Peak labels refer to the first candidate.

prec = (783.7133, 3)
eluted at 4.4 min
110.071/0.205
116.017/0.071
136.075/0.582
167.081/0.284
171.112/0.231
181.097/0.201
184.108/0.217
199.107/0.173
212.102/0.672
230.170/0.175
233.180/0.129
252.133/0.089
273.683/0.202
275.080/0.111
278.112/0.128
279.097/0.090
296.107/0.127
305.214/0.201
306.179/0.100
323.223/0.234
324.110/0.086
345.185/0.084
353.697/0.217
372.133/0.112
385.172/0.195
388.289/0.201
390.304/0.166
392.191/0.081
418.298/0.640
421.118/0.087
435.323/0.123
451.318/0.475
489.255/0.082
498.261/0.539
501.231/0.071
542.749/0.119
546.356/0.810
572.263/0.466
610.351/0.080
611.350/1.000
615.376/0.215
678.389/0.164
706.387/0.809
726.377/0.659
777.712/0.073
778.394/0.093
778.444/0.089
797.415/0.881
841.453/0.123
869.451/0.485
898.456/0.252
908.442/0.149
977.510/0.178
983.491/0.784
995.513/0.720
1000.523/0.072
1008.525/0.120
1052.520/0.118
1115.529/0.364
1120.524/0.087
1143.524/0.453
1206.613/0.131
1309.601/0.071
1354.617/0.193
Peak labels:
mz,ion
451.318,y1 +K(+304.21)
611.350,y2 +C(+57.02)
306.179,y2^2
726.377,y3 +D
797.415,y4 +A
898.456,y5 +T
995.513,y6 +P
498.261,y6^2
1206.613,y8 +PN
418.298,b1 +(+304.21)-L
546.356,b2 +Q
706.387,b3 +C(+57.02)
869.451,b4 +Y
983.491,b5 +N
1143.524,b6 +C(+57.02)
1354.617,b8 +PN
977.510,y6-H2O
489.255,y6-H2O^2
390.304,a1
678.389,a3
841.453,a4
1115.529,a6
777.712,precursor-H2O^3
171.112,internal-PT-CO
181.097,internal-PT-H2O
184.108,internal-PN-CO
199.107,internal-PT
212.102,internal-PN
275.080,internal-NC(+57.02)
278.112,internal-YN
372.133,internal-NC(+57.02)P
385.172,internal-PTAD
136.075,Imm-Y
305.214,tag ion
ID: (+304.21)-LQC(+57.02)YNC(+57.02)PNPTADC(+57.02)K(+304.21) [near certain]
Modified residues: a TMTpro tag on the N-terminus, carbamidomethylation on C3, carbamidomethylation on C6, carbamidomethylation on C13 and a TMTpro tag on K14; Calculated monoisotopic mass: 2348.1209 Da; Error: -1.2 ppm; Intensity explained: 75%; Organism: Homo sapiens; Precursor neutral mass: 2348.118 Da; Peptide ends: one end was not made by the enzyme; Residues whose order the peaks leave open: P7-N8

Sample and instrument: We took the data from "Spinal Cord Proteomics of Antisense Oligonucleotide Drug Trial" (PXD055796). This one is from Homo sapiens. The sample: run type: fraction series; material: spinal cord tissue; extract: high-pH reversed-phase peptide fraction; fraction: 86. Protein digestion was performed with trypsin. Setup: Orbitrap Astral, HCD.